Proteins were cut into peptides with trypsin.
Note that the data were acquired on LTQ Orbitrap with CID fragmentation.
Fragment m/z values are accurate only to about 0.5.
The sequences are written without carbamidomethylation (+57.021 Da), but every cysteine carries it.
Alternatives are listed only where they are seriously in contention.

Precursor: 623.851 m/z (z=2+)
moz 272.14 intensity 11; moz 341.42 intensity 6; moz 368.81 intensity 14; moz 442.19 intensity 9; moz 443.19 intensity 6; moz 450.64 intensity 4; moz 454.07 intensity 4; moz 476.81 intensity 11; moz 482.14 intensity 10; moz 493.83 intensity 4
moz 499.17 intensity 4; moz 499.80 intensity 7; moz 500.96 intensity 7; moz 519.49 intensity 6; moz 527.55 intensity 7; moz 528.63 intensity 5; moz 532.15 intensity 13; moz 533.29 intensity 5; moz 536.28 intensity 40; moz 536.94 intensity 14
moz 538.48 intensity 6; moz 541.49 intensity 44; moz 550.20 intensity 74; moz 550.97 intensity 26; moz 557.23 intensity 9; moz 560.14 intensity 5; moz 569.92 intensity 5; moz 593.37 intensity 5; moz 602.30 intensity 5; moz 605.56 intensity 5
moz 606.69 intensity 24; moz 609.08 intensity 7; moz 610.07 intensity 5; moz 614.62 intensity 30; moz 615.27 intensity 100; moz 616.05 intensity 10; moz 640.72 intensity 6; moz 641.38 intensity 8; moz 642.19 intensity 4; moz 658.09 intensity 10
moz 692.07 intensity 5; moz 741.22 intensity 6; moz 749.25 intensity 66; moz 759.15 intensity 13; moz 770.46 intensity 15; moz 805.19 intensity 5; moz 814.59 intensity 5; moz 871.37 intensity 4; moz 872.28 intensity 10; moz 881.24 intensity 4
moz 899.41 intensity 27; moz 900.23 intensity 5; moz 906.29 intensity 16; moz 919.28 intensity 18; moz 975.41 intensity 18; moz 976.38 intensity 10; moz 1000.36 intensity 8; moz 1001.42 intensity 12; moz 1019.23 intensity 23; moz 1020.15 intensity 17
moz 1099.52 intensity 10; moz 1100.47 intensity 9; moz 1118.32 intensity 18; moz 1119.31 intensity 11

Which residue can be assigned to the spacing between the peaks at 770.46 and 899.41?
The peaks are 128.95 apart, matching glutamate (E) with residue mass 129.04.

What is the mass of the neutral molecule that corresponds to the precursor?
Neutral mass: 1245.687 Da; formula: (m/z − 1.00728) × 2.

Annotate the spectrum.
805.19 [y7], 906.29 [y8 +T], 1019.23 [y9 +L], 1118.32 [y10 +V], 442.19 [b4], 641.38 [b6 +KA], 770.46 [b7 +E], 899.41 [b8 +E], 1000.36 [b9 +T], 1099.52 [b10 +V], 550.20 [b10 2+], 1001.42 [y9-H2O], 881.24 [b8-H2O], 871.37 [a8], 614.62 [precursor-H2O 2+], 642.19 [b6 13C], 900.23 [b8 13C], 1020.15 [y9 13C], 1119.31 [y10 13C]

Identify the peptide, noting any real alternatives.
KVLTKAEETVE
P(correct): 99%

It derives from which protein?
DUF951 family protein (C8U37_11310, A0A2T5IIH9), residues 58 to 68.

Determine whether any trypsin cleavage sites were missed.
Count: 2. Location: after K1 and K5.

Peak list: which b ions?
b4, b6, b7, b8, b9 and b10.